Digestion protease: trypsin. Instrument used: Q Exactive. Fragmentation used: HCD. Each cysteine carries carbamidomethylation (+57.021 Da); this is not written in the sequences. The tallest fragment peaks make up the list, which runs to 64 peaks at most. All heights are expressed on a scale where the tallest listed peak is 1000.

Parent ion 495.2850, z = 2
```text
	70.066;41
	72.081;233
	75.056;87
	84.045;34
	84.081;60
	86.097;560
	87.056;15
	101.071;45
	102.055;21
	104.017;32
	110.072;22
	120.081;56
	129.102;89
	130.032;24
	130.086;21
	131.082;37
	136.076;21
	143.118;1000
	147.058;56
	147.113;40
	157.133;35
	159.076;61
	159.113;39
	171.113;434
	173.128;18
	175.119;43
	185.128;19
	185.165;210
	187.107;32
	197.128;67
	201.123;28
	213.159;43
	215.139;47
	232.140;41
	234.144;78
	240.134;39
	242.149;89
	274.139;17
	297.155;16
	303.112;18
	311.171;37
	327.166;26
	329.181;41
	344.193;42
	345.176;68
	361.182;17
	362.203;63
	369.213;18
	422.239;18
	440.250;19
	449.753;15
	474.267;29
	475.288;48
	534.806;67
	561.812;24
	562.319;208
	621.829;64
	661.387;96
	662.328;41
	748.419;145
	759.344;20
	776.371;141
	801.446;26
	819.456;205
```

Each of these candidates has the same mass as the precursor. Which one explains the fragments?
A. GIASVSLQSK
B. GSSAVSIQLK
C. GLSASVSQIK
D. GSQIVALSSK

Best fit: A
In terms of matched b and y ions, the counts are 11 for A, 1 for B, 6 for C and 2 for D.

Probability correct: 99%
Fragment assignments: y1 = 147.113, y2 = 234.144, y3 = 362.203, y4 = 475.288, y5 = 562.319, y6 = 661.387, y7 = 748.419, y8 = 819.456, b2 = 171.113, b3 = 242.149, b4 = 329.181, y1-H2O = 129.102, y1-NH3 = 130.086, y3-H2O = 344.193, y3-NH3 = 345.176, y8-H2O = 801.446, b4-H2O = 311.171, a2 = 143.118, int(AS-CO) = 131.082, int(IA-CO) = 157.133, int(AS) = 159.076, int(SV-CO) = 159.113, int(SL-CO) = 173.128, int(IA) = 185.128, int(SV) = 187.107, int(SL) = 201.123, int(SVS) = 274.139, immonium V = 72.081, immonium Q-NH3 = 84.045, immonium K-NH3 = 84.081, immonium L/I = 86.097, immonium Q = 101.071